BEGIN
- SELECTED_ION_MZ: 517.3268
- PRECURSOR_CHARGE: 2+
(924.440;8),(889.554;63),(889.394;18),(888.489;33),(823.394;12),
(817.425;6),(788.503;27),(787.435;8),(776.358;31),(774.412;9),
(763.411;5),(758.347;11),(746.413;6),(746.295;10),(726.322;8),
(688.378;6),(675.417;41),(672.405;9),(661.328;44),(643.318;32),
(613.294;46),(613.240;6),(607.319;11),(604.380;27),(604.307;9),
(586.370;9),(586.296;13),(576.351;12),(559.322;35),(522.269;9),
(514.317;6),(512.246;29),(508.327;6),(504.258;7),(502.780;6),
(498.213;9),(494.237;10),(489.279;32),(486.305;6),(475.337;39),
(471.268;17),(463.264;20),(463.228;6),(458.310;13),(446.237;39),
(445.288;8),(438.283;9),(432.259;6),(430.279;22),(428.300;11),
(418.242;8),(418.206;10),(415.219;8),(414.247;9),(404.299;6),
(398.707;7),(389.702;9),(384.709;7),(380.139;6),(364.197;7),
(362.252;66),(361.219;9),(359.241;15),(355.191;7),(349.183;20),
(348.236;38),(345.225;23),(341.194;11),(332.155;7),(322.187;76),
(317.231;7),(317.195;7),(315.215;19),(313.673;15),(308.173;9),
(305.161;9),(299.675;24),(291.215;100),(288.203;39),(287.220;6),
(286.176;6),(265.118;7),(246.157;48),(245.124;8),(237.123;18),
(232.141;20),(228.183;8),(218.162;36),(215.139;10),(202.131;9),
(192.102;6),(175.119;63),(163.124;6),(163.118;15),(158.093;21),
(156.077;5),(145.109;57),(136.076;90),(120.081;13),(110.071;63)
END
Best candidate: (+144.10)-TLAEIAK(+144.10)
Match probability: 98%
Mods: an iTRAQ 4-plex tag on the N-terminus and an iTRAQ 4-plex tag on K7
Theoretical neutral mass: 1032.6423 Da
Mass error: -3.1 ppm
Explained intensity: 29%
Precursor neutral mass: 1032.639 Da
Ion assignments:
* 145.109 = intact tag
* 218.162 = a1
* 246.157 = b1
* 291.215 = y1
* 345.225 = y2-NH3
* 359.241 = b2
* 362.252 = y2
* 430.279 = b3
* 458.310 = y3-NH3
* 475.337 = y3
* 508.327 = precursor-H2O++
* 559.322 = b4
* 586.370 = y4-H2O
* 604.380 = y4
* 672.405 = b5
* 675.417 = y5
* 788.503 = y6

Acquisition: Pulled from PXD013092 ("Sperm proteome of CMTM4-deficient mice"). Organism: Mus musculus. Recorded for this sample: material: sperm; itraq mix: Cmtm4 knockout and wild type. Cleaved with trypsin. Recorded on Q Exactive.